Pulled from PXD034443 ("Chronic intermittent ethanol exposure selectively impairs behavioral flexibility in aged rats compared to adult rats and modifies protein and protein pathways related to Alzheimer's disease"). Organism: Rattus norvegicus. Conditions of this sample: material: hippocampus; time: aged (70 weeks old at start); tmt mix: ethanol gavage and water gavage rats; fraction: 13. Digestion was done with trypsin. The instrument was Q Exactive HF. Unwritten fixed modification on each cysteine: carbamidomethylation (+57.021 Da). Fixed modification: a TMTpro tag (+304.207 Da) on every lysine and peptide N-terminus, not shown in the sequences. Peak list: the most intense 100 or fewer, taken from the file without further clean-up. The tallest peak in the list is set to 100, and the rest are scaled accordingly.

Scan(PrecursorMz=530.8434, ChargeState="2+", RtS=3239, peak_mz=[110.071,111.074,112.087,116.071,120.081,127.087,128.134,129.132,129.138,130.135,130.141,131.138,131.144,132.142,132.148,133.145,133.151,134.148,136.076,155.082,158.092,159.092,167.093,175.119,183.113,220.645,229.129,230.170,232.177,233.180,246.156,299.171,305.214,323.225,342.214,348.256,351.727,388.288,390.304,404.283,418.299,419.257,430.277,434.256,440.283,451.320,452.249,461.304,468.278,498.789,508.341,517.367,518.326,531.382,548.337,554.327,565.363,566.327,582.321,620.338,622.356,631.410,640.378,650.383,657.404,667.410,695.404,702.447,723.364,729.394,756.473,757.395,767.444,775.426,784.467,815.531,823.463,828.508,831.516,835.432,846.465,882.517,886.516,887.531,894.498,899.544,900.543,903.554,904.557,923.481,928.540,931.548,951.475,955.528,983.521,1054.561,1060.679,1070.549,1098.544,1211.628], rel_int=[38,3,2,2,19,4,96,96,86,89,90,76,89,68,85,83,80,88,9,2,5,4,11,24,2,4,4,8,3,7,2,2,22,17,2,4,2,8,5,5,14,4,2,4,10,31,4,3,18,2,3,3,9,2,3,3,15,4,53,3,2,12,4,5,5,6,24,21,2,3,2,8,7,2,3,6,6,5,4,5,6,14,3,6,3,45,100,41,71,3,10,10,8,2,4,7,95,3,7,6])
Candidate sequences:
  VNLALAR: 0.90
Mods: only the fixed ones
Elemental formula: C41[13C]7H86N12[15N]2O12
Monoisotopic mass: 1059.6725 Da
Precursor mass error: -0.3 ppm
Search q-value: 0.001
Precursor neutral mass: 1059.672 Da
Peaks accounted for: 112.09 (Imm-R-NH3); 128.13 (tag reporter); 129.13 (tag reporter); 129.14 (tag reporter); 130.14 (tag reporter); 130.14 (tag reporter); 131.14 (tag reporter); 131.14 (tag reporter); 132.14 (tag reporter); 132.15 (tag reporter); 133.15 (tag reporter); 133.15 (tag reporter); 134.15 (tag reporter); 158.09 (y1-NH3); 175.12 (y1); 229.13 (y2-NH3); 246.16 (y2); 305.21 (tag ion); 342.21 (y3-NH3); 404.28 (b1); 430.28 (y4); 518.33 (b2); 631.41 (b3); 640.38 (y6-NH3); 657.40 (y6); 702.45 (b4); 815.53 (b5); 1060.68 (parent)